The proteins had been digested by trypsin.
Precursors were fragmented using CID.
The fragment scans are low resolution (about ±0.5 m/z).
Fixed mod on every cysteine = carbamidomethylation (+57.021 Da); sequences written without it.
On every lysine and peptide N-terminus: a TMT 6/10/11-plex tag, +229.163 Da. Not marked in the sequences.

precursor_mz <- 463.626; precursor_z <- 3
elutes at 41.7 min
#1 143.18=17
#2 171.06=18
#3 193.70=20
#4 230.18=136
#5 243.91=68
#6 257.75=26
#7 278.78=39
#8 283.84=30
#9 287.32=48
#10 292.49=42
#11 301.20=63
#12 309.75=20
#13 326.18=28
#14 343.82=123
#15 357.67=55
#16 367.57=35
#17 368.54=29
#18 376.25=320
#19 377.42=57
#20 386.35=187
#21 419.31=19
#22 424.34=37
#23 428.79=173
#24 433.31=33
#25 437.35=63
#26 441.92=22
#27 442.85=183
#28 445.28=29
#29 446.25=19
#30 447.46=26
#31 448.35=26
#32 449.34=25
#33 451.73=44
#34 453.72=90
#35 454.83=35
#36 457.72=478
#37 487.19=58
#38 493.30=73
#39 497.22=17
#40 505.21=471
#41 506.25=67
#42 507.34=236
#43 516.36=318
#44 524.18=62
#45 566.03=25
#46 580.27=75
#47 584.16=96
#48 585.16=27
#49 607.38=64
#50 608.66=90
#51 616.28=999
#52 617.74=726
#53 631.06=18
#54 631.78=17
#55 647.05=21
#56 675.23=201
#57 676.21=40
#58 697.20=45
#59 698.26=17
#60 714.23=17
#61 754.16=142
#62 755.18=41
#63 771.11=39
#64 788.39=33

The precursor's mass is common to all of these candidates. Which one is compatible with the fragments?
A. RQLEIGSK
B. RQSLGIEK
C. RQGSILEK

B, peptide RQSLGIEK.

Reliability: firm, 99%
Fragment ions: 357.67 is b(4)(2+); 376.25 is y(1); 377.42 is y(1) M+1; 386.35 is b(5)(2+) or b(1); 442.85 is b(6)(2+); 457.72 is precursor-18(3+); 505.21 is y(2); 506.25 is y(2) M+1; 507.34 is b(7)(2+); 584.16 is b(3)-17; 585.16 is b(3)-17 M+1; 675.23 is y(4); 676.21 is y(4) M+1; 788.39 is y(5)